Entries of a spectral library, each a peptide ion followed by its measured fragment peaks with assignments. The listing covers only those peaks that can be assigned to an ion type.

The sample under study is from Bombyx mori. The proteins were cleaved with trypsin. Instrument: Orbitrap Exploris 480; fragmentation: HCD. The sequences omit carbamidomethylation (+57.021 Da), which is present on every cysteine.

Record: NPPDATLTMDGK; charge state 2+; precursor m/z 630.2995
147.113 -> 32 "y1"
184.108 -> 81 "a2"
185.093 -> 19 "internal PD-CO"
186.124 -> 13 "y2-H2O"
195.077 -> 13 "b2-NH3"
204.135 -> 68 "y2"
212.103 -> 30 "b2"
213.087 -> 36 "internal PD"
284.125 -> 16 "internal PDA"
319.163 -> 19 "y3"
385.172 -> 10 "internal PDAT"
450.202 -> 21 "y4"
524.754 -> 27 "y10++"
551.250 -> 39 "y5"
573.280 -> 46 "y11++"
599.303 -> 9 "internal PDATLT"
664.334 -> 31 "y6"
765.382 -> 29 "y7"
836.419 -> 28 "y8"
951.446 -> 42 "y9"
1030.491 -> 13 "y10-H2O"
1048.499 -> 100 "y10"
Est. probability: 99%